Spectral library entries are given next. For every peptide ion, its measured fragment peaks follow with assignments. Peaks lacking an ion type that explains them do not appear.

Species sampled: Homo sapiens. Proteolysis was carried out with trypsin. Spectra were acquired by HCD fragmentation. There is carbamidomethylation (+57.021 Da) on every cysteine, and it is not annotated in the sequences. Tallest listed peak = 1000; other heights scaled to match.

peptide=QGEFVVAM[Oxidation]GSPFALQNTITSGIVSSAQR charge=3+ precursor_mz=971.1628
1. 120.0809 224 [imm. F]
2. 175.1192 111 [y1+]
3. 215.1391 133 [TI internal]
4. 242.1496 115 [LQ internal]
5. 315.1294 138 [b3+]
6. 374.2136 117 [y3+]
7. 461.2481 236 [y4+]
8. 544.2363 164 [b5-NH3+]
9. 548.2795 447 [y5+]
10. 561.2658 185 [b5+]
11. 647.3497 438 [y6+]
12. 660.3339 203 [b6+]
13. 760.4291 158 [y7+]
14. 817.4538 482 [y8+]
15. 878.4089 124 [b8+]
16. 904.4875 350 [y9+]
17. 1005.5336 1000 [y10+]
18. 1022.4620 239 [b10+]
19. 1118.6182 353 [y11+]
20. 1219.6602 149 [y12+]
21. 1333.7100 226 [y13+]
Estimated probability: 99%

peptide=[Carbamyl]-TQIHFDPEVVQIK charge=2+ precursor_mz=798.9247
1. 110.0716 297 [imm. H]
2. 120.0810 245 [imm. F]
3. 129.1023 402 [y1-H2O+]
4. 130.0865 264 [y1-NH3+]
5. 147.1130 375 [y1+]
6. 255.1086 553 [b2-H2O+]
7. 260.1970 297 [y2+]
8. 273.1203 295 [b2+]
9. 371.2299 196 [y3-NH3+]
10. 388.2556 223 [y3+]
11. 487.3211 255 [y4+]
12. 523.2635 531 [b4+]
13. 606.3246 441 [y10++]
14. 670.3311 187 [b5+]
15. 785.3538 512 [b6+]
16. 812.4887 1000 [y7+]
17. 927.5147 535 [y8+]
18. 1011.4467 404 [b8+]
19. 1074.5844 670 [y9+]
20. 1110.5177 457 [b9+]
21. 1209.5825 250 [b10+]
22. 1211.6407 709 [y10+]
Estimated probability: 99%